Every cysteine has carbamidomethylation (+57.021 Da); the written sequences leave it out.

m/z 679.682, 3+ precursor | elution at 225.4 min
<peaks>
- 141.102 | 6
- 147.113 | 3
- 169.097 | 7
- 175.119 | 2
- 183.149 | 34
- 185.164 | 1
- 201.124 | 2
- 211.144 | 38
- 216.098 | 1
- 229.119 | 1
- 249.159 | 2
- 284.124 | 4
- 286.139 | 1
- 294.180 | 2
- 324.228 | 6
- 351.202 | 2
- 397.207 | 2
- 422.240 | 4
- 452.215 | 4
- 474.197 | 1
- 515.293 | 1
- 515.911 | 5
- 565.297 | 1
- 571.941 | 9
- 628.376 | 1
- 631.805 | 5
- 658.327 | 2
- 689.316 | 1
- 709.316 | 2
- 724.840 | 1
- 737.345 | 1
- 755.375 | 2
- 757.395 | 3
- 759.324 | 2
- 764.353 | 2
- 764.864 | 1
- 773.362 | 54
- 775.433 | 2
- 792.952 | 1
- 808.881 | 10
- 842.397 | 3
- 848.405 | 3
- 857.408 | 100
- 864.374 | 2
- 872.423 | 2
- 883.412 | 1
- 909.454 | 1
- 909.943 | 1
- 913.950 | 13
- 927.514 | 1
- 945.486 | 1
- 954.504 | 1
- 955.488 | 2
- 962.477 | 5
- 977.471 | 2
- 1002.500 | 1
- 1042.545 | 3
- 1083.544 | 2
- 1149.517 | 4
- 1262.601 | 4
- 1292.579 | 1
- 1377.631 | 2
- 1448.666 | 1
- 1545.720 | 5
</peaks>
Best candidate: IPIPAPADLGDLSGFEAGFK + a sodium ion in place of a proton (+21.982 Da) (site open)
Certainty: good
Other candidates: none
What each peak is: 147.113 -> y(1) | 294.180 -> y(2) | 351.202 -> y(3) | 422.240 -> y(4) | 755.375 -> y(7) | 842.397 -> y(8) | 955.488 -> y(9) | 1149.517 -> y(11) | 1262.601 -> y(12) | 631.805 -> y(12)^2+ | 1377.631 -> y(13) | 689.316 -> y(13)^2+ | 1448.666 -> y(14) | 724.840 -> y(14)^2+ | 1545.720 -> y(15) | 773.362 -> y(15)^2+ | 808.881 -> y(16)^2+ | 857.408 -> y(17)^2+ | 571.941 -> y(17)^3+ | 913.950 -> y(18)^2+ | 962.477 -> y(19)^2+ | 211.144 -> b(2) | 324.228 -> b(3) | 775.433 -> b(8) | 764.353 -> y(15)-H2O^2+ | 848.405 -> y(17)-H2O^2+ | 183.149 -> a(2) | 141.102 -> internal PA-CO | 169.097 -> internal PA | 201.124 -> internal LS | 229.119 -> internal DL | 284.124 -> internal PAD | 286.139 -> internal DLG | 397.207 -> internal PADL | 452.215 -> internal PAPAD | 565.297 -> internal PAPADL

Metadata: Conditions of this sample: organism: Synechococcus; treatment: cyanophage infection. Digested with trypsin. Instrument used: Q Exactive. Fragmentation used: HCD.